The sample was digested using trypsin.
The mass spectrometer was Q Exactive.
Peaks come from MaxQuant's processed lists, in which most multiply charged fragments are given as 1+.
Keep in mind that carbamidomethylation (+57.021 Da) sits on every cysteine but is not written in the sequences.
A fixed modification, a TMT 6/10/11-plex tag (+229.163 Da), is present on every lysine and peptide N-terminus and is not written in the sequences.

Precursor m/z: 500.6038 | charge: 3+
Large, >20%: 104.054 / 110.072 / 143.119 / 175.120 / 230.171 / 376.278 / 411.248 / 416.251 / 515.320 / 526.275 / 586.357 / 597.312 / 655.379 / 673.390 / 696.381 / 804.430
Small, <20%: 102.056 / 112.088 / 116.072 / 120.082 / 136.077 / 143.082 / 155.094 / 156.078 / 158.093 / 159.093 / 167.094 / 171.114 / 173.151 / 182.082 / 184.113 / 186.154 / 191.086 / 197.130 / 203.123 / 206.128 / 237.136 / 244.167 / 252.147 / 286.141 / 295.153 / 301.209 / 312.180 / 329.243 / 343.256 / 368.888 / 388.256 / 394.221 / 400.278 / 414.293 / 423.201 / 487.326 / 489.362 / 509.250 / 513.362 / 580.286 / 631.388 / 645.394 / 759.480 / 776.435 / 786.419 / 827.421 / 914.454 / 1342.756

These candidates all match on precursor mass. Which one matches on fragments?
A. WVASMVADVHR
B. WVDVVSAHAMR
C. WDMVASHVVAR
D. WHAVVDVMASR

Choice A, WVASMVADVHR. Looking at matched b and y ions, we get 14 for A, 3 for B, 2 for C and 2 for D.

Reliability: 0.99
Peak assignments: 673.390: b4, 597.312: y5, 175.120: y1, 411.248: y3, 586.357: b3, 104.054: imm. M, 230.171: tag ion, 515.320: b2, 655.379: b4-H2O, 416.251: b1, 110.072: imm. H, 526.275: y4, 696.381: y6, 804.430: b5, 143.119: internal-VA-CO, 312.180: y2, 786.419: b5-H2O, 295.153: y2-NH3, 645.394: a4, 158.093: y1-NH3, 776.435: a5, 237.136: internal-VH, 388.256: a1, 112.088: imm. R-NH3, 827.421: y7, 487.326: a2, 394.221: y3-NH3, 159.093: imm. W, 914.454: y8, 171.114: internal-VA, 206.128: y3(2+), 286.141: internal-VAD, 580.286: y5-NH3, 509.250: y4-NH3, 423.201: internal-ADVH